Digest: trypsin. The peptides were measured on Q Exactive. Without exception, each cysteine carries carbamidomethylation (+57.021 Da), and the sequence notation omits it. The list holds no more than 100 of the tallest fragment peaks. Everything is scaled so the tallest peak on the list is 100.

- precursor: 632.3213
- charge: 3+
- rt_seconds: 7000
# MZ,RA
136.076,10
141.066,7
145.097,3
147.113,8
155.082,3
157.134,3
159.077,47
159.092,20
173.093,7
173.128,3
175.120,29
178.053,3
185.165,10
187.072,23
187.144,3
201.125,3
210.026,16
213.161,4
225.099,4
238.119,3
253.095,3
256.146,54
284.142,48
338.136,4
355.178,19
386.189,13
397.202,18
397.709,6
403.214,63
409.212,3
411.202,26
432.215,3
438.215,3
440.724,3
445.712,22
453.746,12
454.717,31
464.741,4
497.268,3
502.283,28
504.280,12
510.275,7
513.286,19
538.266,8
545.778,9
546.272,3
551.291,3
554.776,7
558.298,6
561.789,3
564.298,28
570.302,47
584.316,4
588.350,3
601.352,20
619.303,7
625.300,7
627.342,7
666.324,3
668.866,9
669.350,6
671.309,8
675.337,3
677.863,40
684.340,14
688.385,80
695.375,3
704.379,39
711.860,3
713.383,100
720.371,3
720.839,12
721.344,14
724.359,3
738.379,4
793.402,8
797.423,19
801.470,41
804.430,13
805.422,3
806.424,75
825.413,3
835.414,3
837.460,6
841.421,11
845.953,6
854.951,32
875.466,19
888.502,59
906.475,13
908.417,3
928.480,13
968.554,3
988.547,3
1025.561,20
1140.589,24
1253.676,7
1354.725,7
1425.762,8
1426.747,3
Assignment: DAPWATIDHSLSVVPMR (prob. 99%)
Chemical formula: C84H131N23O25S
Theoretical neutral mass: 1893.9407 Da
Mass error: +0.7 ppm
Matched intensity: 70%
Cleavages seen: 14 of 16
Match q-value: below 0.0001
Measured neutral mass: 1893.942 Da
Order not shown by the fragments: D1-A2, P15-M16
Assigned peaks: y_13(2+) (713.383), y_6 (688.385), y_14(2+) (806.424), y_3 (403.214), y_8 (888.502), int(PW-CO) (256.146), int(PW) (284.142), y_15(3+) (570.302), a_2 (159.077), y_7 (801.470), y_12(2+) (677.863), y_13-H2O(2+) (704.379), y_15(2+) (854.951), y_1 (175.120), y_4 (502.283), y_10 (1140.589), b_2 (187.072), y_5 (601.352), y_9 (1025.561), imm W (159.092), y_9(2+) (513.286), y_14-H2O(2+) (797.423), int(APW) (355.178), int(PWATID) (684.340), y_3-NH3 (386.189), y_9-H2O(2+) (504.280), y_12-H2O(2+) (668.866), y_13 (1425.762), int(AT) (173.093), y_11(2+) (627.342), y_11 (1253.676), y_12 (1354.725), y_15-H2O(2+) (845.953), y_12-NH3(2+) (669.350), int(HS) (225.099), y_10-H2O(2+) (561.789), int(AT-H2O) (155.082), int(AT-CO) (145.097), int(SL) (201.125), int(SL-CO) (173.128), int(DH) (253.095)